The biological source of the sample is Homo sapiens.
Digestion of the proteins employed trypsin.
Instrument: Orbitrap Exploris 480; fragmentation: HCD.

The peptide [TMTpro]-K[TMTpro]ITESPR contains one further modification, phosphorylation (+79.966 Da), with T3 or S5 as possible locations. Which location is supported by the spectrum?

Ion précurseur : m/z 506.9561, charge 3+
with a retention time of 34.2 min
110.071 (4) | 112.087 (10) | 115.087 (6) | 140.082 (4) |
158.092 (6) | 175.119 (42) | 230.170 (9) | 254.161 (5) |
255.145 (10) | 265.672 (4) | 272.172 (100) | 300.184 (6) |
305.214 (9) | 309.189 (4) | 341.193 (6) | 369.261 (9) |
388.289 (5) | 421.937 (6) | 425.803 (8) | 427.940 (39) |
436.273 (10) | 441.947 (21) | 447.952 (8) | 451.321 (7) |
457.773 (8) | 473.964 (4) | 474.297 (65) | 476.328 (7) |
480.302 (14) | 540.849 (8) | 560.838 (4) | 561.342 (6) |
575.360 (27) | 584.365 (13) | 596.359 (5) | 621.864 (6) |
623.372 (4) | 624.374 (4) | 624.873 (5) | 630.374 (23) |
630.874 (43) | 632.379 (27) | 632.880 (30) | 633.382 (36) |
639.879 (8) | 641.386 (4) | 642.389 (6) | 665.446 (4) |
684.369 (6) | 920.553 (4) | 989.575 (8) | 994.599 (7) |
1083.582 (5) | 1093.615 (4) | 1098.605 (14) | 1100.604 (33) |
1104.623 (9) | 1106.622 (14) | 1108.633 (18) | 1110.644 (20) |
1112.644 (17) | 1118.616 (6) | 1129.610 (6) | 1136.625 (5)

The site of modification is S5; the peptide is [TMTpro]-K[TMTpro]ITES[Phospho]PR. The signal assigned to b3++ at 476.328 and b4++ at 540.849 is compatible with S5 and not with T3.

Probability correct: 99%
Labelled peaks: 175.12: y1+; 272.17: y2+; 369.26: b1++; 425.80: b2++; 476.33: b3++; 540.85: b4++; 158.09: y1-NH3+; 254.16: y2-H2O+; 255.15: y2-NH3+; 341.19: y3-H3PO4+; 684.37: y6-H3PO4+; 575.36: b5-H3PO4++; 474.30: parent-H3PO4+++; 112.09: R-NH3 immonium; 305.21: cleaved tag